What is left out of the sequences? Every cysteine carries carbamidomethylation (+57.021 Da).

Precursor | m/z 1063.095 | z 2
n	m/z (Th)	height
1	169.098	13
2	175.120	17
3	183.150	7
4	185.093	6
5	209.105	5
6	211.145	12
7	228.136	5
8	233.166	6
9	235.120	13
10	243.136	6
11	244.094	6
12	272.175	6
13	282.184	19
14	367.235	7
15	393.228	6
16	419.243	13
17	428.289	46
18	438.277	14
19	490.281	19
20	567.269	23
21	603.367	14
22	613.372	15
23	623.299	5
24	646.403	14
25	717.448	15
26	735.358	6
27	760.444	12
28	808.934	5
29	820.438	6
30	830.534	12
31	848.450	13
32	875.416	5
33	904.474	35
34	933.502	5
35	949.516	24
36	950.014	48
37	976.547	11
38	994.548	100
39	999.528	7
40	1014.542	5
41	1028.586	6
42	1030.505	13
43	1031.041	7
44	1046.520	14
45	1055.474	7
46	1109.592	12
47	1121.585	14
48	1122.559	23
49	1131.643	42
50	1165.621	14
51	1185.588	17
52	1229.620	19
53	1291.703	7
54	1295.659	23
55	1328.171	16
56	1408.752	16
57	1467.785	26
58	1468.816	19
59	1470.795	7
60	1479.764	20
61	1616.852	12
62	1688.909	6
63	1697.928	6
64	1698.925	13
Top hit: VKPIAHAIWDPHFGQPAIK [likely]; or VKPIAHAIWDPHFGQPALK [long shot]
The sequence fits with Ile and with Leu.
Peak identities (best match): 428.289 = y4; 613.372 = y6; 760.444 = y7; 994.548 = y9; 1109.592 = y10; 1295.659 = y11; 1408.752 = y12; 1616.852 = y14; 808.934 = y14^2+; 949.516 = y17^2+; 646.403 = b6; 717.448 = b7; 830.534 = b8; 1131.643 = b10; 1697.928 = b15; 933.502 = b17^2+; 211.145 = b2-NH3; 282.184 = int PIA; 393.228 = int IAHA; 419.243 = int PIAH; 490.281 = int PIAHA; 567.269 = int PHFGQ; 603.367 = int PIAHAI; 950.014 = y17^2+ 13C

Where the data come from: Proteins were digested with trypsin. Mass spectrometer used: Q Exactive.